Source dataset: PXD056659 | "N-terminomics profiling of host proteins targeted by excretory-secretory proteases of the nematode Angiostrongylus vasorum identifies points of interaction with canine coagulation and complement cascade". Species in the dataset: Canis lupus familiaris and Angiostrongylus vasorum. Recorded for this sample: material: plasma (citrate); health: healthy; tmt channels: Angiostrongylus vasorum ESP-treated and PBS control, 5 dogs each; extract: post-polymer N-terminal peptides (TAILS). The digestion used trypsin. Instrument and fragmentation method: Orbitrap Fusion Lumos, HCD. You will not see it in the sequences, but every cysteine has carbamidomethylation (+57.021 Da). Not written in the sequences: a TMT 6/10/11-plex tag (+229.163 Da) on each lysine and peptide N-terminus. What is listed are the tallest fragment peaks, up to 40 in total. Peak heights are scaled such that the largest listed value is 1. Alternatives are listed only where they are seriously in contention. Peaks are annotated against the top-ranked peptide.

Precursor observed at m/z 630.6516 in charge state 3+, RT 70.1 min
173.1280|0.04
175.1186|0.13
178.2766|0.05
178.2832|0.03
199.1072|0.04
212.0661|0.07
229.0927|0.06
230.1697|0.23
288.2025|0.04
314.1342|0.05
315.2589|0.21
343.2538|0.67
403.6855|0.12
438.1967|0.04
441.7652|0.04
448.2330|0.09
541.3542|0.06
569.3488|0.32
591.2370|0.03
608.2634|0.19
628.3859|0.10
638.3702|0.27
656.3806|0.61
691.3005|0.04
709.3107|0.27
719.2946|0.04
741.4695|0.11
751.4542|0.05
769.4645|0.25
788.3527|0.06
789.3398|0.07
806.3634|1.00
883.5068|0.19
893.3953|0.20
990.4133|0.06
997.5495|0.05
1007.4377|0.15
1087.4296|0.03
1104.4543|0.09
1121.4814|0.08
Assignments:
y1	175.1186
y2	288.2025
y3	448.2330
y4	608.2634
y5	709.3107
y6	806.3634
y6(2+)	403.6855
y7	893.3953
y8	1007.4377
y9	1121.4814
b1	343.2538
b3	569.3488
b4	656.3806
b5	769.4645
b6	883.5068
b7	997.5495
y4-NH3	591.2370
y5-H2O	691.3005
y6-H2O	788.3527
y6-NH3	789.3398
y7-H2O(2+)	438.1967
y8-NH3	990.4133
y9-NH3	1104.4543
b4-H2O	638.3702
b5-H2O	751.4542
a1	315.2589
a3	541.3542
a4	628.3859
a5	741.4695
int PT	199.1072
int NN	229.0927
int PES	314.1342
cleaved tag	230.1697
Top hit: IPESLNNSPTCCLR (0.99)
Modifications: only the fixed ones
Chemical formula: C75[13C]4H133N22[15N]O26S2
Monoisotopic mass: 1888.9338 Da
Matched intensity: 95%
Bonds covered: 12 of 13
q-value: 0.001
Observed mass: 1888.933 Da
Residues the ladder does not order: P2-E3